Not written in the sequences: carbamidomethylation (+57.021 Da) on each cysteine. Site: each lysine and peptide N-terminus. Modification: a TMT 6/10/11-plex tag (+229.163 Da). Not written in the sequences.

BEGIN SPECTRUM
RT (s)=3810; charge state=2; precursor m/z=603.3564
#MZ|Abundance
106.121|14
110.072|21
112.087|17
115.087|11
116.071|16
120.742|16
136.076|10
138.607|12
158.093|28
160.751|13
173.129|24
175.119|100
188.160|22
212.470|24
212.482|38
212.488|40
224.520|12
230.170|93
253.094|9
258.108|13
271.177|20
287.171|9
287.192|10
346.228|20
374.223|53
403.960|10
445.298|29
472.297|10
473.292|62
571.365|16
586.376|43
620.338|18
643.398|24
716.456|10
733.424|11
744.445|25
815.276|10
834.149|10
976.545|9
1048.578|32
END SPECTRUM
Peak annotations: y1 175.119; whole tag 230.170; b3 473.292; b2 374.223; b4 586.376; a3 445.298; y1-NH3 158.093; b6 744.445; b5 643.398; a2 346.228; y2-NH3 271.177; y6 620.338; R-NH3 immonium 112.087; y7 733.424; a6 716.456; b1 287.192
Candidates, best first:
#1 GSVIGTSSLR - near certain
PTMs: only the fixed ones; Bonds covered: 7 of 9; Taxon: Drosophila melanogaster; Observed mass: 1204.698 Da

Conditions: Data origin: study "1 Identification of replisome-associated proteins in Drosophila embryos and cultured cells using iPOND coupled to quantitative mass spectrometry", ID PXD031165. The analysed material came from Drosophila melanogaster. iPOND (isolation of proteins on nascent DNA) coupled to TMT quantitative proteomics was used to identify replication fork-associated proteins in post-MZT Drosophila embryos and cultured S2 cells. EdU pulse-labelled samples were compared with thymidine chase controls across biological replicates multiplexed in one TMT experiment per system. Experimental condition: material: whole embryos; time: 3-5 h after egg laying (post-MZT); extract: iPOND streptavidin pull-down of EdU-labelled nascent chromatin; multiplexed conditions: EdU pulse and thymidine chase replicates. Protein digestion was performed with trypsin. MS2 fragmentation method: HCD.